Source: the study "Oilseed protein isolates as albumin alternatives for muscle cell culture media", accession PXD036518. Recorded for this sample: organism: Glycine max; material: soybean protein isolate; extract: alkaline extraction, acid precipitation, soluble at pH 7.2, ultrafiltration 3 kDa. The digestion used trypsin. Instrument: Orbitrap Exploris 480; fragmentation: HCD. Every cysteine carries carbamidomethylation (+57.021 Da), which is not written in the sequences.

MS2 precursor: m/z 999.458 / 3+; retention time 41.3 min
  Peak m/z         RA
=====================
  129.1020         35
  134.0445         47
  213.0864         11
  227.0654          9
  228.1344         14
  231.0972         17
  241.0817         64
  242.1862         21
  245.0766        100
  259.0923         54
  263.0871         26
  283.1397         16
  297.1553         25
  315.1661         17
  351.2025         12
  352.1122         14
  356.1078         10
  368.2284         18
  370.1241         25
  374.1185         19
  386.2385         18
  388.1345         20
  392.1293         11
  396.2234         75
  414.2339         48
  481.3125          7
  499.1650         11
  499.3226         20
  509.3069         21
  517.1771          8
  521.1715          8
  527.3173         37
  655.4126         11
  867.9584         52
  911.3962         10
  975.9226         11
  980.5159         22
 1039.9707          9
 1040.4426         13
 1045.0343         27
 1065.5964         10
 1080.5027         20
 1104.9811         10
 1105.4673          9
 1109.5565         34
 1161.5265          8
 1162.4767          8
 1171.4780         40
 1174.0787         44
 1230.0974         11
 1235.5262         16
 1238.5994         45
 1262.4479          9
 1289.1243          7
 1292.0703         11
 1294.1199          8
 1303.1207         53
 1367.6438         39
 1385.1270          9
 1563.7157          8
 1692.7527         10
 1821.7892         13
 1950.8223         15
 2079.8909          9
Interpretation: GGLSVIKPPTDEQQQRPQEEEEEEED
Confidence: very high, 99%
Explained intensity: 79%; Observed mass: 2995.352 Da; Peptide ends: one end was not made by the enzyme; Stretches of unproven order: G1-L3, P8-D11, E12-R16, P17-Q18
Matched peaks: y2-H2O = 245.0766, b5-H2O = 396.2234, int(EE-H2O) = 241.0817, int(EE) = 259.0923, b23++ = 1303.1207, b16++ = 867.9584, b5 = 414.2339, y1 = 134.0445, b22++ = 1238.5994, b21++ = 1174.0787, y19++ = 1171.4780, b24++ = 1367.6438, b6 = 527.3173, b20++ = 1109.5565, b19++ = 1045.0343, y2 = 263.0871, int(EEE-H2O) = 370.1241, b4-H2O = 297.1553, b18++ = 980.5159, int(IK) = 242.1862, b6-H2O = 509.3069, int(EEE) = 388.1345, a6 = 499.3226, y3-H2O = 374.1185, a5 = 386.2385, int(EE-CO) = 231.0972, b4 = 315.1661, y20++ = 1235.5262, b3 = 228.1344, y3 = 392.1293, b22-NH3++ = 1230.0974, y21++ = 1292.0703, b7 = 655.4126, b11 = 1065.5964, y10 = 1262.4479, y23++ = 1385.1270, int(EEEE) = 517.1771, b23-H2O++ = 1294.1199, y4 = 521.1715, y19-H2O++ = 1162.4767